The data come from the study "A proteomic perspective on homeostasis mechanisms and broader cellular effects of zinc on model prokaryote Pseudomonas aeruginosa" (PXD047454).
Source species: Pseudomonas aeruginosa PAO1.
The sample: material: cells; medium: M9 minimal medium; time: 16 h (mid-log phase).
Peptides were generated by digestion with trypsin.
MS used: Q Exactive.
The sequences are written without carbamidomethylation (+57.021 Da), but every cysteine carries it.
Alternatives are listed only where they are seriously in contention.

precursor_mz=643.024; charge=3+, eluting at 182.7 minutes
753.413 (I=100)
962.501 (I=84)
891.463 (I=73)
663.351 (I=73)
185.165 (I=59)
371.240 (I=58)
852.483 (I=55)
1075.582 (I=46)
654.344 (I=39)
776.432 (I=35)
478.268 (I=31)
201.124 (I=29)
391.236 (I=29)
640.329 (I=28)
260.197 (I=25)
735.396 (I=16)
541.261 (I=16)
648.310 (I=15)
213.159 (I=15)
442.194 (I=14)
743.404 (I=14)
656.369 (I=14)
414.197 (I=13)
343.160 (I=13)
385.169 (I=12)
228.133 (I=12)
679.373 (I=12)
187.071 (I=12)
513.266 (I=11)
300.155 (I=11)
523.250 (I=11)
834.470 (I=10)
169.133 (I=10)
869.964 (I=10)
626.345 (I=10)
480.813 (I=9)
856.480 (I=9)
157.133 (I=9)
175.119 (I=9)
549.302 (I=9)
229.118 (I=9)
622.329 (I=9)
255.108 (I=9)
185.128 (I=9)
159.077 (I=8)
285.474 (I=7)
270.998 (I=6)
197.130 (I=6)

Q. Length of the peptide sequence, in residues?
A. Residue count: 19.

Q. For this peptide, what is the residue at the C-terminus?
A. Lysine [K].

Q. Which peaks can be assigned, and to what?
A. 260.197 = y2+ +LK; 391.236 = y3+ +M; 478.268 = y4+ +S; 549.302 = y5+ +A; 663.351 = y6+ +N; 776.432 = y7+ +I; 891.463 = y8+ +D; 962.501 = y9+ +A; 1075.582 = y10+ +L; 213.159 = b2+ +LV; 654.344 = b7+; 753.413 = b8+ +V; 852.483 = b9+ +V; 735.396 = b8-H2O+; 834.470 = b9-H2O+; 185.165 = a2+; 626.345 = a7+; 157.133 = internal-LA-CO; 159.077 = internal-TG; 185.128 = internal-LA; 187.071 = internal-GE; 201.124 = internal-EV-CO; 228.133 = internal-IN; 229.118 = internal-EV; 300.155 = internal-LAD; 343.160 = internal-DIN; 385.169 = internal-PTGE; 414.197 = internal-ADIN

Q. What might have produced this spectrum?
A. LVGPTGEVVLADINASMLK - high

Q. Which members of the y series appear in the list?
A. y2, y3, y4, y5, y6, y7, y8, y9 and y10.

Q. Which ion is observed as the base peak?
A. The annotation at m/z 753.413 is b8+, which stands for the first 8 residues (LVGPTGEV), charge 1+.

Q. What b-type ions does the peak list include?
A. b2, b7, b8 and b9.